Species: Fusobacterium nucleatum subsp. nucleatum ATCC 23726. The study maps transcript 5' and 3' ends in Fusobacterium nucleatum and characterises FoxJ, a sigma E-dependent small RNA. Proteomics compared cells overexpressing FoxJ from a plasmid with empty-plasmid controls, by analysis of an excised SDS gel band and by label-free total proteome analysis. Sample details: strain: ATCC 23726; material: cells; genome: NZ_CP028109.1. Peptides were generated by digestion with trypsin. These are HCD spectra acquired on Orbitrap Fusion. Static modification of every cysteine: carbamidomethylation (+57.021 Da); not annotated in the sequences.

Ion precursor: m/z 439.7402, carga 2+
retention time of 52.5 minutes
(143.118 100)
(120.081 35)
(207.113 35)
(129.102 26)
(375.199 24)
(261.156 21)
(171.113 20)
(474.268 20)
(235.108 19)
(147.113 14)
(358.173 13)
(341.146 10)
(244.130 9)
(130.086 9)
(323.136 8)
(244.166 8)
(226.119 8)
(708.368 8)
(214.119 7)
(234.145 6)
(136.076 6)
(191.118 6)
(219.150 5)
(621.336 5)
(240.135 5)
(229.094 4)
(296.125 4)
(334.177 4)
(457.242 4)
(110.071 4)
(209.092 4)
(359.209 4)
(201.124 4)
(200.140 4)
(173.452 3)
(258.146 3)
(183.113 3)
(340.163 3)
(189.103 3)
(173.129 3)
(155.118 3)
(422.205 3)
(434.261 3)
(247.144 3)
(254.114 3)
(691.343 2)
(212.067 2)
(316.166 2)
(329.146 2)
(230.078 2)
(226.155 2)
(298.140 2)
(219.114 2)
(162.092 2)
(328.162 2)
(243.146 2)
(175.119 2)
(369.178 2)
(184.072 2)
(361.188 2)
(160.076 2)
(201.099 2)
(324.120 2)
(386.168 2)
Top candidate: GLSFVNNK (prob. 0.99)
Molecular formula: C39H63N11O12 | Theoretical neutral mass: 877.4658 Da | Mass error: +0.1 ppm | Explained intensity: 78% | Taxon: Fusobacterium nucleatum | Precursor neutral mass: 877.466 Da | Stretches of unproven order: G1-L2
Fragment matches:
- a2, 143.118
- immonium F, 120.081
- internal SF-CO, 207.113
- y1-H2O, 129.102
- y3, 375.199
- y2, 261.156
- b2, 171.113
- y4, 474.268
- internal SF, 235.108
- y1, 147.113
- y3-NH3, 358.173
- y2-NH3, 244.130
- y1-NH3, 130.086
- y6, 708.368
- internal VN, 214.119
- internal FV-CO, 219.150
- y5, 621.336
- b3-H2O, 240.135
- internal NN, 229.094
- internal SFV, 334.177
- y4-NH3, 457.242
- internal LS, 201.124
- b3, 258.146
- internal LS-H2O, 183.113
- internal LS-CO, 173.129
- internal FV, 247.144
- y6-NH3, 691.343
- internal SFV-H2O, 316.166
- internal VNN, 328.162
- y2-H2O, 243.146
- internal FVN, 361.188
- internal NN-CO, 201.099